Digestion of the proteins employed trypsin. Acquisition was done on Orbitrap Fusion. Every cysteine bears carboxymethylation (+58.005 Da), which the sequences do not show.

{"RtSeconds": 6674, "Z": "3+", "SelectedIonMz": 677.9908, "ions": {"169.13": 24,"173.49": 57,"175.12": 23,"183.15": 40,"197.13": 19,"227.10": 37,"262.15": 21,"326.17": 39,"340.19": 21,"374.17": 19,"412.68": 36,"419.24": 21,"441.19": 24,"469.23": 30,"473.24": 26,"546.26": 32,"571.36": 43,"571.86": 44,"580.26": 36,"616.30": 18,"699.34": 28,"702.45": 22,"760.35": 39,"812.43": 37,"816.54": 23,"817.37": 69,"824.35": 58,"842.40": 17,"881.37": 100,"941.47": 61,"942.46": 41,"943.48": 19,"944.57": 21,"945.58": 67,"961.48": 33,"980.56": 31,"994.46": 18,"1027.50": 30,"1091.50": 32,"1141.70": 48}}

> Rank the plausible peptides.
FPEVPELEPLGPM(ox)CPFR [near certain, 99%]

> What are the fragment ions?
m/z 175.12: y1
m/z 419.24: y3
m/z 580.26: y4
m/z 824.35: y6
m/z 412.68: y6++
m/z 881.37: y7
m/z 441.19: y7++
m/z 994.46: y8
m/z 1091.50: y9
m/z 546.26: y9++
m/z 374.17: b3
m/z 473.24: b4
m/z 699.34: b6
m/z 812.43: b7
m/z 941.47: b8
m/z 760.35: y6-CH4SO
m/z 817.37: y7-CH4SO
m/z 326.17: int. PEV
m/z 340.19: int. PEL
m/z 469.23: int. PELE

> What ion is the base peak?
The peak at m/z 881.37 is y7: the last 7 residues (GPMCPFR), charge 1+.

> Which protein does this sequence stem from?
Decorin (DCN, Q9XSD9), residues 42 to 58 (shared; other genes: 8).

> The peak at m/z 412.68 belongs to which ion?
The peak at m/z 412.68 is assigned to y6++, which represents the last 6 residues (PMCPFR), charge 2+.

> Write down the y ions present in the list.
y1, y3, y4, y6, y7, y8 and y9.